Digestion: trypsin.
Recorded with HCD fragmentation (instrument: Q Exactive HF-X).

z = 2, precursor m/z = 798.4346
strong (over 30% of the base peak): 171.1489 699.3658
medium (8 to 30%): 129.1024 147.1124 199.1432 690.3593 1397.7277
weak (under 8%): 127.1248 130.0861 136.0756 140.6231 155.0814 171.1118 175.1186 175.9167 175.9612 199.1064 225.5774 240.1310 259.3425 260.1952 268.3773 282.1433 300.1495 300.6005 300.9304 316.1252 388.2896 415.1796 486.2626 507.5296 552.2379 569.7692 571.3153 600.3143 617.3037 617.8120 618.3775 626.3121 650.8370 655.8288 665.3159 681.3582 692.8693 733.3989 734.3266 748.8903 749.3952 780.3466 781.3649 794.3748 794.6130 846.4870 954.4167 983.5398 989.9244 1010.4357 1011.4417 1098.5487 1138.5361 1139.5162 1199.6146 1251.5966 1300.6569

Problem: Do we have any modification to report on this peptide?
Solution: No, there is none to report.

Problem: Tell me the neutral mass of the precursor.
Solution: The expression (m/z − 1.00728) × 2 evaluates to 1594.855 Da.

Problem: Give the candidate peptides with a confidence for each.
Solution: VVPTTDHIDTEKLK
Confidence in the match: 99%

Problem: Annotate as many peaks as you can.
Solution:
y1-H2O 129.1024
y1-NH3 130.0861
y1 147.1124
PT-CO internal 171.1118
a2 171.1489
PT internal 199.1064
b2 199.1432
y2 260.1952
y3 388.2896
PTTD internal 415.1796
PTTDH internal 552.2379
y10 2+ 600.3143
y5 618.3775
y11 2+ 650.8370
y12-H2O 2+ 690.3593
y12 2+ 699.3658
y6 733.3989
y13 2+ 748.8903
y13 2+ iso1 749.3952
y7 846.4870
y8 983.5398
y10 1199.6146
y11 1300.6569
y12 1397.7277

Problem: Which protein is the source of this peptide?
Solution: TIP41-like protein (TIPRL, O75663), residues 129 to 142.

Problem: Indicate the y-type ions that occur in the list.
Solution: y1, y2, y3, y5, y6, y7, y8, y10, y11, y12 and y13.